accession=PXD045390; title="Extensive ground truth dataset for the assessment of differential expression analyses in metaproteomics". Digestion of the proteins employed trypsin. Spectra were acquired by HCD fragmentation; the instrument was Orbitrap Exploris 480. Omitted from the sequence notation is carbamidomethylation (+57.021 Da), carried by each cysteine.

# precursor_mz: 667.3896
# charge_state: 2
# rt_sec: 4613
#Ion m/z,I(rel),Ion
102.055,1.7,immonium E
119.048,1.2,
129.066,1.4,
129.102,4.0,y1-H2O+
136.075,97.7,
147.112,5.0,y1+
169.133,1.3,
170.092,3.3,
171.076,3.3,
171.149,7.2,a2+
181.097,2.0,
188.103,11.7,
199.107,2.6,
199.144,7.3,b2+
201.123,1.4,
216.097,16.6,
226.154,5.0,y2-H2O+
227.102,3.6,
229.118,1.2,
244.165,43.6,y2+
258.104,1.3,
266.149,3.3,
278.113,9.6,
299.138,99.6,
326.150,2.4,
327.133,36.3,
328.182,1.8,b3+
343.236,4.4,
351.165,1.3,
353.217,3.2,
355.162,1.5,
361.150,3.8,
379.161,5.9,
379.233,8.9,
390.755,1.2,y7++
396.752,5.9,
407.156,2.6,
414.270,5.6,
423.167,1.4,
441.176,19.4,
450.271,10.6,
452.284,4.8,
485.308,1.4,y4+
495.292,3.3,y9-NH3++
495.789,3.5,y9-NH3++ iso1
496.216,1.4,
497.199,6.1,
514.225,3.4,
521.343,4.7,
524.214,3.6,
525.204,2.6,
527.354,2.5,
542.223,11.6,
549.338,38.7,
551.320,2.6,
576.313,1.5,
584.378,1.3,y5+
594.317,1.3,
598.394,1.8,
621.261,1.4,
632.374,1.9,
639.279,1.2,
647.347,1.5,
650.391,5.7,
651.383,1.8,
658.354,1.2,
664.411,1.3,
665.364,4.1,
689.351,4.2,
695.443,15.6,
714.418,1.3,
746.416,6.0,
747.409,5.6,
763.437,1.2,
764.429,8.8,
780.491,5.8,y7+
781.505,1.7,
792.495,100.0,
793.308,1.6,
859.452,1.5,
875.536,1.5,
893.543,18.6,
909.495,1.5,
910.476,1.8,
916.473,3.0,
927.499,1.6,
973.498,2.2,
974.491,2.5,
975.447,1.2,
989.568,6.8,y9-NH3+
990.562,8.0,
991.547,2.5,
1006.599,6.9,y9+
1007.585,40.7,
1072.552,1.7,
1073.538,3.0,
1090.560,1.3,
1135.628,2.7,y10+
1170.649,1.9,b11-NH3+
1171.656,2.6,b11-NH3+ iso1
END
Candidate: VVEPEPVVLQPK, probability 90%
Modified residues: none
Theoretical neutral mass: 1332.7653 Da
Matched intensity: 14%
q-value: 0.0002
Apparently also in the isolation window: YYNTPPAIAVPK, 2+, precursor 667.36. Ions: b2+ 327.133, y3+ 343.236, y4+ 414.270, b3+ 441.176, y5+ 527.354, b4+ 542.223, y6+ 598.394, b5+ 639.279, y7+ 695.443, y8+ 792.495, y9+ 893.543, y10+ 1007.585, b10+ 1090.560